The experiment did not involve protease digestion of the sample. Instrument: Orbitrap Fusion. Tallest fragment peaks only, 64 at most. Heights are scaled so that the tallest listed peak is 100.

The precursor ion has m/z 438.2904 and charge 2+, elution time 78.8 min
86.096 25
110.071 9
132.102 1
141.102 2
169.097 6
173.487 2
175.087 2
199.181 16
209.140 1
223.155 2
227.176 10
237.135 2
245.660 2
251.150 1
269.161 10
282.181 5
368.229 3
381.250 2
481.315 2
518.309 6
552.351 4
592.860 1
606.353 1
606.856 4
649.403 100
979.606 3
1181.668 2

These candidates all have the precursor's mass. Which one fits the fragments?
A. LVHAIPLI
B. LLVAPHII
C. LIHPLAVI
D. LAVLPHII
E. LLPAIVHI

E. For the b and y ions, the match counts are 1 for A, 3 for B, 3 for C, 1 for D and 7 for E.

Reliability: confident, 99%
Peak identities: {"132.102": "y1", "269.161": "y2", "368.229": "y3", "481.315": "y4", "552.351": "y5", "649.403": "y6", "227.176": "b2", "251.150": "y2-H2O", "199.181": "a2", "141.102": "int PA-CO", "169.097": "int PA", "209.140": "int VH-CO", "237.135": "int VH", "282.181": "int LPA", "381.250": "int PAIV", "518.309": "int PAIVH", "86.096": "imm L/I", "110.071": "imm H"}